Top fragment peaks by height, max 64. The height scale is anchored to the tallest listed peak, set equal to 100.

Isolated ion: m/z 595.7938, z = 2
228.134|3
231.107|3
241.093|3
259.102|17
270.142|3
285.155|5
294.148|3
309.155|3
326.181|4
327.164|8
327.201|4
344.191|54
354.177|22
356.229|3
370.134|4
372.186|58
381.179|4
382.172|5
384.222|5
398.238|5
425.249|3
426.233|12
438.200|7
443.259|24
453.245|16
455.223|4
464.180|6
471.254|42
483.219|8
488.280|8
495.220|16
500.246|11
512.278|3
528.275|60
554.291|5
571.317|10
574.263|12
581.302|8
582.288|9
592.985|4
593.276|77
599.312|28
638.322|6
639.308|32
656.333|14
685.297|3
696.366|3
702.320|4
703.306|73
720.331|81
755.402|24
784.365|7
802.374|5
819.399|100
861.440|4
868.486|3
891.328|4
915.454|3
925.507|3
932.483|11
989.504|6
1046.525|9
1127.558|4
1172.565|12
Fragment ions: y2 +M[Oxidation]K (294.148), y3 +S (381.179), y4 +G (438.200), y5 +G (495.220), y7 +QP (720.331), y8 +V (819.399), y9 +L (932.483), y10 +G (989.504), y11 +G (1046.525), b4 (259.102), b5 +L (372.186), b6 +V (471.254), b7 +Q (599.312), b8 +P (696.366), y6-CH4SO (528.275), y6-H2O (574.263), y7-CH4SO (656.333), y7-H2O (702.320), y7-NH3 (703.306), y8-CH4SO (755.402), y8-NH3 (802.374), y9-CH4SO (868.486), y9-NH3 (915.454), y10-CH4SO (925.507), b4-H2O (241.093), b5-H2O (354.177), b6-H2O (453.245), b7-H2O (581.302), b7-NH3 (582.288), a4 (231.107), a5 (344.191), a6 (443.259), a7 (571.317), internal VQ (228.134), internal GGGL (285.155), internal GGLV (327.201), internal GLVQ (398.238)
ID: SGGGLVQPGGSM[Oxidation]K
Probability correct: 99%
PTMs: oxidation on M12
Elemental formula: C48H83N15O18S
Calculated monoisotopic mass: 1189.5761 Da
Precursor error: -2.6 ppm
Order taken from the database: S1-G2, M12-K13

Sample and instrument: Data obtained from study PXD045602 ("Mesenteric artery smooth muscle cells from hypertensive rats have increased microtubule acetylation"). The sample is from Rattus norvegicus. Recorded for this sample: material: mesenteric artery; extract: anti-acetylated tubulin immunoprecipitation, trypsin and Glu-C digest. Digestion was done with trypsin. The spectra were recorded on timsTOF Pro. Multiply charged fragments may be listed at their singly charged m/z, since the data were charge-deconvoluted.